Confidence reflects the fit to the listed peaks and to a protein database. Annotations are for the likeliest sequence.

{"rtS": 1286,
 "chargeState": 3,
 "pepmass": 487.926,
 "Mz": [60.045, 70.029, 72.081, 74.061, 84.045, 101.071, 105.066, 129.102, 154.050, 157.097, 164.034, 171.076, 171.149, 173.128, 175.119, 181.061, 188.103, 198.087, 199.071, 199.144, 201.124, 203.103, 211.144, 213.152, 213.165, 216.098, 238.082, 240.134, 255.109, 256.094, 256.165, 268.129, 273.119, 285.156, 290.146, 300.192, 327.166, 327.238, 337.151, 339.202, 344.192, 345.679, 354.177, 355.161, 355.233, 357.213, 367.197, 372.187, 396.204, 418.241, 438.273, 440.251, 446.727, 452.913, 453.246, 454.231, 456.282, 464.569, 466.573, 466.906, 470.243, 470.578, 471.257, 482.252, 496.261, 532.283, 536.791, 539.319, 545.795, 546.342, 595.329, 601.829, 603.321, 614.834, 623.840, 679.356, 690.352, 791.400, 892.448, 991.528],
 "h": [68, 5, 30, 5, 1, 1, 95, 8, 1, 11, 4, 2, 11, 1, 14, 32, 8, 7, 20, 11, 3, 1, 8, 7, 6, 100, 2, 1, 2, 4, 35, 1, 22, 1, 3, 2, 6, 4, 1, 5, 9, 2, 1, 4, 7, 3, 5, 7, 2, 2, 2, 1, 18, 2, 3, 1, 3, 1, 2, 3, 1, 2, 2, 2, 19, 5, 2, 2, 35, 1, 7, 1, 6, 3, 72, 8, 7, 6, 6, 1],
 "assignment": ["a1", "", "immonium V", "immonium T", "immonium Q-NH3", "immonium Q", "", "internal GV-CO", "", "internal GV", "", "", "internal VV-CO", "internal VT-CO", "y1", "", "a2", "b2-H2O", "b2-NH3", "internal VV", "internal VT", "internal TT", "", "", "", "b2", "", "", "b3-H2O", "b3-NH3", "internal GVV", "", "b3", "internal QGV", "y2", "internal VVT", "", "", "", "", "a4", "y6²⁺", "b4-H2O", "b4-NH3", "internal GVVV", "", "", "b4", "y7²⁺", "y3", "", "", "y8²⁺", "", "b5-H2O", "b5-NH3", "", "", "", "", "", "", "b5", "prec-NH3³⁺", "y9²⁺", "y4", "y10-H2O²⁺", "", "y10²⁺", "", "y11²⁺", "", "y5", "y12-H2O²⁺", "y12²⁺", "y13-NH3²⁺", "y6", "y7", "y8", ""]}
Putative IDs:
* SQGVVVTTSANKDR [0.99]
Modifications: none | Molecular formula: C59H104N20O23 | Monoisotopic mass: 1460.7583 Da | Intensity explained: 74% | Protein: Aldose reductase (CNAG_05521, J9VWX4) | Species: Cryptococcus neoformans | Measured neutral mass: 1460.756 Da

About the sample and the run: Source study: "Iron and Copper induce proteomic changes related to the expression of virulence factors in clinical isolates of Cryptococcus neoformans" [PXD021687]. The sample derives from Cryptococcus neoformans VNI. Conditions of this sample: strain: clinical isolate 2807 (VNI); material: cytoplasmic protein extract of yeast cells; medium: minimal medium. Cleavage enzyme: trypsin. Recorded on Q Exactive HF.